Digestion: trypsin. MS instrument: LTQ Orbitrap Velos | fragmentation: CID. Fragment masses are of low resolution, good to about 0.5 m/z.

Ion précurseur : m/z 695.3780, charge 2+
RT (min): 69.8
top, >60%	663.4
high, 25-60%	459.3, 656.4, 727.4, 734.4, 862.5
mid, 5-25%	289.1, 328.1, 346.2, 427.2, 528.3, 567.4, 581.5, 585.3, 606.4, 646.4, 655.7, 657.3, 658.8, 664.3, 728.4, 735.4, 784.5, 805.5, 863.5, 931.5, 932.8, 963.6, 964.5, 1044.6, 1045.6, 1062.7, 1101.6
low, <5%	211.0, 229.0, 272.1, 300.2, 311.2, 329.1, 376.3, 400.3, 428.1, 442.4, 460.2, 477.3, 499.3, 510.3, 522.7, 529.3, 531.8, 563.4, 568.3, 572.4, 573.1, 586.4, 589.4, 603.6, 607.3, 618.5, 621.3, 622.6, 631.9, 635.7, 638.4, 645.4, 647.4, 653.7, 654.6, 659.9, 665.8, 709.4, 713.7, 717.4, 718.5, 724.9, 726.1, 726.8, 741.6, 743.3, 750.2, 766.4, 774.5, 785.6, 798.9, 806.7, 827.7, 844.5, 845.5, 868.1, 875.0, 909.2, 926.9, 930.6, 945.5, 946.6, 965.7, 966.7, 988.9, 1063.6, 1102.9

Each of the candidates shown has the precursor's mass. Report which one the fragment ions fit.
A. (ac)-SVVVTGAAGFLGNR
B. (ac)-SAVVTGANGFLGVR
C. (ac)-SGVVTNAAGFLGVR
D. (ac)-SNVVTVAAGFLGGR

(ac)-SVVVTGAAGFLGNR, candidate A.

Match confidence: 0.99
Fragment ions: 663.4 = y6; 656.4 = b7; 727.4 = b8; 734.4 = y7; 862.5 = y9; 459.3 = y4; 346.2 = y3; 1044.6 = b11; 606.4 = y5; 427.2 = b4; 664.3 = y6 isotope; 567.4 = b6-H2O; 963.6 = y10; 931.5 = b10; 528.3 = b5; 328.1 = b3; 784.5 = b9; 585.3 = b6; 805.5 = y8; 1101.6 = b12; 728.4 = b8 isotope; 863.5 = y9 isotope; 646.4 = y6-NH3; 289.1 = y2; 657.3 = b7 isotope; 1062.7 = y11; 964.5 = y10 isotope; 735.4 = y7 isotope; 581.5 = y12(2+); 607.3 = y5 isotope; 845.5 = y9-NH3; 785.6 = b9 isotope; 510.3 = b5-H2O; 645.4 = y6-H2O; 300.2 = a3; 589.4 = y5-NH3; 945.5 = y10-H2O; 460.2 = y4 isotope; 717.4 = y7-NH3; 844.5 = y9-H2O; 638.4 = b7-H2O; 568.3 = b6-H2O isotope; 229.0 = b2; 529.3 = b5 isotope; 806.7 = y8 isotope; 586.4 = b6 isotope; 428.1 = b4 isotope; 718.5 = y7-NH3 isotope; 647.4 = y6-NH3 isotope; 1063.6 = y11 isotope